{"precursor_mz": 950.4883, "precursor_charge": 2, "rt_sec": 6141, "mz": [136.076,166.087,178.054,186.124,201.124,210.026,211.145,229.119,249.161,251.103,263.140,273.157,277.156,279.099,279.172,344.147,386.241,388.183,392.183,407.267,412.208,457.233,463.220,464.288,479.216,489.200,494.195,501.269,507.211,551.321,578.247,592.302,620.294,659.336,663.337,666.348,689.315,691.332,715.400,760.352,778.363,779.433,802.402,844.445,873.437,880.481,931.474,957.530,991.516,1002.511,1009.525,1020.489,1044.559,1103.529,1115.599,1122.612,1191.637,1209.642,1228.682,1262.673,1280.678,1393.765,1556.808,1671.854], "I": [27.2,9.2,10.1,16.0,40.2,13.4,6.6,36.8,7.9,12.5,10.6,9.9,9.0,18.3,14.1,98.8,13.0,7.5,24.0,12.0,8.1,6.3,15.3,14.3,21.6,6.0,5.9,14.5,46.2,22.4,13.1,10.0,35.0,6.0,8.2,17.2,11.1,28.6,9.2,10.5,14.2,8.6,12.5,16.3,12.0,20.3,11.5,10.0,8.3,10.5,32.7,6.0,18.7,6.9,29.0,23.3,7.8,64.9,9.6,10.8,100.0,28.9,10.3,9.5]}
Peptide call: DLDYLASLETIDSGKLF [almost certain]
Calculated mass: 1898.9513 Da | Error: +5.6 ppm | Precursor neutral mass: 1898.962 Da | Specificity: one end was not made by the enzyme | Stretches of unproven order: D1-L2
Assignments:
mz,ion
136.08,Y immonium
166.09,y(1)
186.12,internal GK
201.12,a(2)
229.12,b(2)
249.16,internal YL-CO
251.10,internal DY-CO
273.16,internal SGK
277.16,internal YL
279.10,internal DY
279.17,y(2)
344.15,b(3)
386.24,internal SGKL
388.18,internal DSGK
392.18,internal LDY
407.27,y(3)
463.22,internal DYLA
464.29,y(4)
479.22,a(4)
489.20,b(4)-H2O
507.21,b(4)
551.32,y(5)
592.30,a(5)
620.29,b(5)
663.34,a(6)
666.35,y(6)
691.33,b(6)
760.35,b(7)-H2O
778.36,b(7)
779.43,y(7)
802.40,b(15)-H2O++
873.44,b(8)-H2O
880.48,y(8)
991.52,y(9)-H2O
1009.53,y(9)
1020.49,b(9)
1103.53,b(10)-H2O
1122.61,y(10)
1191.64,y(11)-H2O
1209.64,y(11)
1262.67,y(12)-H2O
1280.68,y(12)
1393.77,y(13)
1671.85,y(15)

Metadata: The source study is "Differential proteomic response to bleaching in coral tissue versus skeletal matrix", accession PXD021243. Proteolysis: trypsin. Data were collected with HCD fragmentation on Q Exactive.